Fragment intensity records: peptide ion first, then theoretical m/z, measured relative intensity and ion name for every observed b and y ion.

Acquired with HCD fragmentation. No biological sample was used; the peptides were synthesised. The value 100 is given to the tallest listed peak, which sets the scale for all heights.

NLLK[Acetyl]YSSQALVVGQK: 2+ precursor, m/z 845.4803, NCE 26
147.113|12% = y1
228.134|37% = b2
332.193|34% = y3
341.218|54% = b3
431.261|36% = y4
511.324|32% = b4
530.330|14% = y5
643.414|12% = y6
674.387|10% = b5
675.375|11% = y12²⁺
714.451|13% = y7
731.917|15% = y13²⁺
761.419|4% = b6
842.509|8% = y8
848.451|1% = b7
929.541|19% = y9
976.510|2% = b8
1016.573|62% = y10
1047.547|6% = b9
1160.631|5% = b10
1179.637|100% = y11
1259.699|4% = b11
1349.742|49% = y12
1358.768|2% = b12
1462.826|11% = y13

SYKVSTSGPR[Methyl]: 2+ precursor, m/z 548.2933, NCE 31
189.135|1% = y1
251.103|6% = b2
286.187|1% = y2
343.209|4% = y3
379.198|8% = b3
423.246|50% = y8²⁺
430.241|8% = y4
478.266|28% = b4
504.777|4% = y9²⁺
531.289|12% = y5
565.298|3% = b5
618.321|100% = y6
717.389|84% = y7
845.484|23% = y8

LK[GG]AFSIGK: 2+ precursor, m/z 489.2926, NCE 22
147.113|8% = y1
204.134|27% = y2
317.218|7% = y3
356.229|31% = b2
404.250|13% = y4
427.266|10% = b3
432.751|24% = y7²⁺
551.319|19% = y5
574.335|5% = b4
622.356|100% = y6
661.367|5% = b5
774.451|17% = b6
831.472|8% = b7
864.494|16% = y7

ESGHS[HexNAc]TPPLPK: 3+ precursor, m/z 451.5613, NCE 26
147.113|11% = y1
217.082|3% = b2
244.166|100% = y2
276.181|2% = y5²⁺
411.162|6% = b4
454.302|7% = y4
551.355|30% = y5
652.403|7% = y6

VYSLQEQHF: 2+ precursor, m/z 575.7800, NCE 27
166.086|8% = y1
263.139|28% = b2
303.145|13% = y2
344.656|2% = y5²⁺
350.171|11% = b3
401.198|1% = y6²⁺
431.204|4% = y3
444.714|2% = y7²⁺
493.241|1% = b8²⁺
526.246|8% = y8²⁺
560.246|12% = y4
688.305|17% = y5
801.389|16% = y6
888.421|100% = y7
1051.484|14% = y8

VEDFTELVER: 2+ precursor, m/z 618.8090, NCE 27
175.119|7% = y1
229.118|56% = b2
304.162|9% = y2
344.145|33% = b3
373.706|1% = y6²⁺
403.230|13% = y3
491.214|3% = b4
516.314|18% = y4
569.275|2% = y9²⁺
592.261|2% = b5
645.357|25% = y5
721.304|1% = b6
746.404|46% = y6
834.388|1% = b7
893.473|27% = y7
1008.500|100% = y8
1137.542|18% = y9

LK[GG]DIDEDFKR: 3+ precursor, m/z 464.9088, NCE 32
175.119|48% = y1
225.645|88% = y3²⁺
236.132|2% = b3²⁺
283.158|16% = y4²⁺
303.214|43% = y2
347.680|24% = y5²⁺
350.187|2% = b5²⁺
356.229|12% = b2
405.193|26% = y6²⁺
450.282|73% = y3
461.735|20% = y7²⁺
471.256|31% = b3
519.249|71% = y8²⁺
565.309|66% = y4
584.340|8% = b4
640.318|31% = y9²⁺
694.352|53% = y5
699.367|14% = b5
809.379|100% = y6
828.410|2% = b6
922.463|26% = y7
943.437|3% = b7
1037.490|29% = y8

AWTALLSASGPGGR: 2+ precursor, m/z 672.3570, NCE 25
175.119|3% = y1
232.140|2% = y2
258.124|25% = b2
359.171|14% = b3
386.215|12% = y4
430.208|13% = b4
443.236|34% = y5
530.268|35% = y6
543.293|23% = b5
543.799|2% = y12²⁺
601.305|35% = y7
636.838|2% = y13²⁺
656.377|15% = b6
688.337|100% = y8
743.409|6% = b7
801.421|73% = y9
814.446|3% = b8
901.478|4% = b9
914.505|34% = y10
985.543|23% = y11
1086.590|37% = y12

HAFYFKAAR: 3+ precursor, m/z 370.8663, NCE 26
175.119|18% = y1
209.103|32% = b2
223.148|7% = y4²⁺
246.156|14% = y2
296.682|5% = y5²⁺
317.193|100% = y3
356.172|36% = b3
378.214|9% = y6²⁺
433.221|2% = b7²⁺
445.288|58% = y4
451.748|7% = y7²⁺
487.266|13% = y8²⁺
519.235|43% = b4
592.357|21% = y5
666.303|10% = b5
755.420|10% = y6

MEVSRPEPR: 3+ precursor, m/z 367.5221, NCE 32
175.119|41% = y1
249.637|7% = y4²⁺
261.090|10% = b2
272.172|80% = y2
327.688|5% = y5²⁺
371.204|26% = y6²⁺
401.214|3% = y3
420.738|84% = y7²⁺
485.259|100% = y8²⁺
498.267|55% = y4
654.368|1% = y5
741.400|2% = y6